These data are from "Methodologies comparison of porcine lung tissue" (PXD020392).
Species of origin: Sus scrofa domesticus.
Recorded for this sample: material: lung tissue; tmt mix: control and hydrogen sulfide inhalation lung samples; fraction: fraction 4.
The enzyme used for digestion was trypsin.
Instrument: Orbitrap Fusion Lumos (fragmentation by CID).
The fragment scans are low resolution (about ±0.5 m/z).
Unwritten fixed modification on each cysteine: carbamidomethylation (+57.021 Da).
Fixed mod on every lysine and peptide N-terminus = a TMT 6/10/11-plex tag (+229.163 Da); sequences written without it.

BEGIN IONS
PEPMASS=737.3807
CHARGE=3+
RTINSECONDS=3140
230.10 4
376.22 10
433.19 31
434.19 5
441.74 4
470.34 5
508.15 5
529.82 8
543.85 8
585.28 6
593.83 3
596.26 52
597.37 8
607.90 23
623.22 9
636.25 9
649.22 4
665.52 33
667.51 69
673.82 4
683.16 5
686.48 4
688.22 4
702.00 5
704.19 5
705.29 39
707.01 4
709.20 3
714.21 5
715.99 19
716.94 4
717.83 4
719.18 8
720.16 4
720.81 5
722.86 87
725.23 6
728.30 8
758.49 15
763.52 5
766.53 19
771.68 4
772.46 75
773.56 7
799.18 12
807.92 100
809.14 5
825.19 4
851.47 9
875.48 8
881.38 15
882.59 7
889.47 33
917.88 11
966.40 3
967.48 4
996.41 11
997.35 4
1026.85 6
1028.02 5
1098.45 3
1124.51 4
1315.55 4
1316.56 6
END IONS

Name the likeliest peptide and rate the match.
  LIEHCGFQDDVAYGK (99%)

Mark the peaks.
376.22 is y1 | 433.19 is y2 | 434.19 is y2 M+1 | 470.34 is b6^2+ | 543.85 is b7^2+ | 585.28 is b3 | 596.26 is y3 | 597.37 is y3 M+1 | 607.90 is b8^2+ | 623.22 is y14^3+ | 636.25 is y9^2+ | 665.52 is b9^2+ | 667.51 is y4 | 722.86 is b10^2+ | 766.53 is y5 | 772.46 is b11^2+ | 799.18 is b12-18^2+ or b12-17^2+ | 807.92 is b12^2+ | 881.38 is y6 | 889.47 is b13^2+ | 917.88 is b14^2+ | 996.41 is y7 | 997.35 is y7 M+1 | 1124.51 is y8